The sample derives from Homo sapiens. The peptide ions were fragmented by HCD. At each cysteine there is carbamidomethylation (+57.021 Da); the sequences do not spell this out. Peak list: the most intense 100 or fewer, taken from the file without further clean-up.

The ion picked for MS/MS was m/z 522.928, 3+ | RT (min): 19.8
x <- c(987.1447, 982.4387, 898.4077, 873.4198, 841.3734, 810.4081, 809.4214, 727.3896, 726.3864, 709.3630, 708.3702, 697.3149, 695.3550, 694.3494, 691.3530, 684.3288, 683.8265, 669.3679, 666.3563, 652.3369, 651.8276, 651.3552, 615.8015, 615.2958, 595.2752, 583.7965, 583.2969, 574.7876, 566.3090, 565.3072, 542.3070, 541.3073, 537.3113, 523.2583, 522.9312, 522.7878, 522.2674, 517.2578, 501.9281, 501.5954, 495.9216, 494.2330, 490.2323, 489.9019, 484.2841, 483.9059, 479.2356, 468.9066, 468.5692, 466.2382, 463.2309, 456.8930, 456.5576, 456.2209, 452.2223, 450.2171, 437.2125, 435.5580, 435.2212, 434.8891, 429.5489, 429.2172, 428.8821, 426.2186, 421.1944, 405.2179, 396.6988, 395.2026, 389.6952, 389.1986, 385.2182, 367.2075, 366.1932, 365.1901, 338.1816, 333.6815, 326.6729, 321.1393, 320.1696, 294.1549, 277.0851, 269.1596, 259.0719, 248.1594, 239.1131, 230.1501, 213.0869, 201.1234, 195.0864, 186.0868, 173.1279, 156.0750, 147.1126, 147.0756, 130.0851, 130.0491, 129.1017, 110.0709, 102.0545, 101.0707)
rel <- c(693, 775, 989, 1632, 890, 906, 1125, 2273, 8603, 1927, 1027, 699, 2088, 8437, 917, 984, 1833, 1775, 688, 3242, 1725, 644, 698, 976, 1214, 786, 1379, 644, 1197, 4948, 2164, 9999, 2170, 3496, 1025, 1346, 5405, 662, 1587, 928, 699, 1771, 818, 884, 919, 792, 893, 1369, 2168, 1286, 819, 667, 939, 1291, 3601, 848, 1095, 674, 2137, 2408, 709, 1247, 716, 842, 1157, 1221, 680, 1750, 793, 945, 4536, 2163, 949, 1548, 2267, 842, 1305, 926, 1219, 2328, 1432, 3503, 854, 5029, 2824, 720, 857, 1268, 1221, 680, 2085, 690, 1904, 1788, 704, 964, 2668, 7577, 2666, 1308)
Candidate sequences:
1. VTHGGIEM[Oxidation]GQGVHTK (confidence 0.99)
PTMs: oxidation on M8
Explained intensity: 72%
Bond coverage: 14 of 14
Protein match: Aldehyde oxidase (AOX1, Q06278)
Protein positions: 1040-1054
Taxon: Homo sapiens
Residues whose order the peaks leave open: none
Matched peaks:
y_1 147.1126
y_2 248.1594
y_3 385.2182
y_4 484.2841
y_5 541.3073
y_6 669.3679
y_7 726.3864
y_8 873.4198
y_8^2 437.2125
y_12^2 615.2958
y_13^2 683.8265
y_13^3 456.2209
y_14^3 489.9019
b_2 201.1234
b_3 338.1816
b_4 395.2026
b_5 452.2223
b_6 565.3072
b_7 694.3494
b_8 841.3734
b_8^2 421.1944
b_9 898.4077
y_1-H2O 129.1017
y_1-NH3 130.0851
y_2-H2O 230.1501
y_3-H2O 367.2075
y_6-H2O 651.3552
y_6-NH3 652.3369
y_6-NH3^2 326.6729
y_7-H2O 708.3702
y_7-NH3 709.3630
y_8-CH4SO 809.4214
y_8-CH4SO^2 405.2179
y_12-CH4SO^2 583.2969
y_13-CH4SO^2 651.8276
b_3-H2O 320.1696
a_2 173.1279
a_6 537.3113
a_7 666.3563
precursor-CH4SO^3 501.5954
precursor-NH3^3 517.2578
int. GQ 186.0868
int. HG 195.0864
int. TH 239.1131
int. EM[Oxidation]-H2O 259.0719
int. EM[Oxidation] 277.0851
int. GVH 294.1549
int. HGGI 365.1901
immonium Q 101.0707
immonium E 102.0545
immonium H 110.0709
y_13^3 iso1 456.5576
y_13^3 iso2 456.8930
y_14^3 iso1 490.2323
precursor-CH4SO^3 iso1 501.9281
y_5 iso1 542.3070
b_6 iso1 566.3090
y_12-CH4SO^2 iso1 583.7965
y_12^2 iso1 615.8015
y_13^2 iso1 684.3288
b_7 iso1 695.3550
y_7 iso1 727.3896